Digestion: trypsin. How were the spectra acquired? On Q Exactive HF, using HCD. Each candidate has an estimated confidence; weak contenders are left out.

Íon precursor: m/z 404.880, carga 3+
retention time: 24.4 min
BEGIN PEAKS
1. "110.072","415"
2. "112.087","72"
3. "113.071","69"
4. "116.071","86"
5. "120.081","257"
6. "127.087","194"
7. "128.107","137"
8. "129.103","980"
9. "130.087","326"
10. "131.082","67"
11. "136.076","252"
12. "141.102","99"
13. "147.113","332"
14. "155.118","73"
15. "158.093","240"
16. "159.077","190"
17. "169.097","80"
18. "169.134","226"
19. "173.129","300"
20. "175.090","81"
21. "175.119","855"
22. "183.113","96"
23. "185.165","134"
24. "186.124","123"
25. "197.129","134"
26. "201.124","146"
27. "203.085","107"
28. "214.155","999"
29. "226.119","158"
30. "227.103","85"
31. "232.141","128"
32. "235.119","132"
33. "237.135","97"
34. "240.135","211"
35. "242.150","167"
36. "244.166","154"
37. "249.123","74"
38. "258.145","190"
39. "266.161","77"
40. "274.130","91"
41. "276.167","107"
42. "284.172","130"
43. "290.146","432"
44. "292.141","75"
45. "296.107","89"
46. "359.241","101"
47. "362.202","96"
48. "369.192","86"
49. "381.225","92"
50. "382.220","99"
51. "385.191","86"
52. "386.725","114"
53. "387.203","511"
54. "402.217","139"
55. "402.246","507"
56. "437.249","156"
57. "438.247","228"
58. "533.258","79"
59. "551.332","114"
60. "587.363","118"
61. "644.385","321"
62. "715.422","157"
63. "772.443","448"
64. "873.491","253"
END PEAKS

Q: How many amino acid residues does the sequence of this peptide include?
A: Number of residues: 11.

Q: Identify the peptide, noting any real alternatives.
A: KAMAMELGPHK
Confidence: 0.99

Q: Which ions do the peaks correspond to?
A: 147.113 [y1], 284.172 [y2], 381.225 [y3], 438.247 [y4], 551.332 [y5], 276.167 [y5++], 402.217 [b4], 533.258 [b5], 129.103 [y1-H2O], 130.087 [y1-NH3], 266.161 [y2-H2O], 183.113 [b2-NH3], 385.191 [b4-NH3], 110.072 [H immonium]

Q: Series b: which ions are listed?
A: b4 and b5.

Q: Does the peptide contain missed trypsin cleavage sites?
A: n = 1; after K1.

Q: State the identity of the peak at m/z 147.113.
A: m/z 147.113, ion y1, the last residue (K), charge 1+.

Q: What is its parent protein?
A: Carbonyl reductase [NADPH] 2 (Cbr2, P08074), residues 161 to 171.